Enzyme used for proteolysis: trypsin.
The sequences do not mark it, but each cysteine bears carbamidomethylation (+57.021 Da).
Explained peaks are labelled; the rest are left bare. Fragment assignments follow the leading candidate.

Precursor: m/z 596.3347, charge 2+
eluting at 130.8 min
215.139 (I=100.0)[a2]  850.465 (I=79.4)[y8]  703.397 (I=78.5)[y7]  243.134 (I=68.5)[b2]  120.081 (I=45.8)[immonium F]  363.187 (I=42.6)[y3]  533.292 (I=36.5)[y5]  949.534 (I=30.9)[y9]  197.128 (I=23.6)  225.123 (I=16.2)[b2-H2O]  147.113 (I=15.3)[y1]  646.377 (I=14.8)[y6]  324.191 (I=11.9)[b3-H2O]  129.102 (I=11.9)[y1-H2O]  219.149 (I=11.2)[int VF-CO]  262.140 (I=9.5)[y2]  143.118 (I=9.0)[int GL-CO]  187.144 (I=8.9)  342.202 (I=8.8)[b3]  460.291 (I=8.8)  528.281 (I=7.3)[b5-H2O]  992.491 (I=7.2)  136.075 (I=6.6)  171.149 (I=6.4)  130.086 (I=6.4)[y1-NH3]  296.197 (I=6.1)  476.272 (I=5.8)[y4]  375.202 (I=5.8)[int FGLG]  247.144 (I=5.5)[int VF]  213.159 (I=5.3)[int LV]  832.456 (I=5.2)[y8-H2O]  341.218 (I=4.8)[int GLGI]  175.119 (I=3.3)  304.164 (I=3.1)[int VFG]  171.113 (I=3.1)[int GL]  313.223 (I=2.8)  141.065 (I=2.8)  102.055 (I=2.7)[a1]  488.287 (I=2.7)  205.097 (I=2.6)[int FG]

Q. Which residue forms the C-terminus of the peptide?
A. K = lysine.

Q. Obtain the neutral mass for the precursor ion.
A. 1190.655 Da, where the mass equals 2 times (m/z − 1.00728).

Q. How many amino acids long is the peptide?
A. 11 amino acid residues.

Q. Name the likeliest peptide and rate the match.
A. ELVFGLGITDK 99%

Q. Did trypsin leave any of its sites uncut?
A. The peptide contains none.

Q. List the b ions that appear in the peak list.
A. b2 and b3.

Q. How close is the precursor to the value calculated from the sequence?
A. Since the calculated m/z is 596.3346, the error works out to +0.1 ppm.